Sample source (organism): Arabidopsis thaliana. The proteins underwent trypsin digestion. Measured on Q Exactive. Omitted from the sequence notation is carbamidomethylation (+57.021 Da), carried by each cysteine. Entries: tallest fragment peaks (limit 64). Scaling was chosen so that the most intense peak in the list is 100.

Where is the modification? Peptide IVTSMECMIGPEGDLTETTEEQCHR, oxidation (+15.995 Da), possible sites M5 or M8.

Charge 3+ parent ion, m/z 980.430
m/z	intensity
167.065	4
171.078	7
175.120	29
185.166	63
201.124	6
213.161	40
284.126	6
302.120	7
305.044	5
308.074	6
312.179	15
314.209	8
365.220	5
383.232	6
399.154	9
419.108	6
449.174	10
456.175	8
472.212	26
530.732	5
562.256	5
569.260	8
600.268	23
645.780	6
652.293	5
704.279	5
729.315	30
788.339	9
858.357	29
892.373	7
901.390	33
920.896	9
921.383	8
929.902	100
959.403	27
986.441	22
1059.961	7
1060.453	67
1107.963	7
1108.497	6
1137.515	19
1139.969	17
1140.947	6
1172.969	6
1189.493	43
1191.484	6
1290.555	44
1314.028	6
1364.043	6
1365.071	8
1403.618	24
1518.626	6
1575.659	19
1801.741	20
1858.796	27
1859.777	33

The ion evidence from y18++ at 1059.961 and y19++ at 1139.969 matches a modified M8 and not a modification on M5. The modification resides on M8; written in full, IVTSMECM(+15.99)IGPEGDLTETTEEQCHR.

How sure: near certain
Peak identities: y1 at 175.120 | a2 at 185.166 | internal VT at 201.124 | b2 at 213.161 | internal GPE at 284.126 | internal CM(+15.99) at 308.074 | y2 at 312.179 | b3 at 314.209 | b4-H2O at 383.232 | internal PEGD at 399.154 | internal TSME at 449.174 | y3 at 472.212 | y8++ at 530.732 | y4 at 600.268 | y10++ at 645.780 | y5 at 729.315 | y13++ at 788.339 | y6 at 858.357 | y15-H2O++ at 892.373 | y15++ at 901.390 | y16-H2O++ at 920.896 | y16-NH3++ at 921.383 | y16++ at 929.902 | y7 at 959.403 | y17++ at 986.441 | y18++ at 1059.961 | y8 at 1060.453 | y19++ at 1139.969 | y9 at 1189.493 | y10 at 1290.555 | y23++ at 1364.043 | y11 at 1403.618 | y13 at 1575.659 | y16 at 1858.796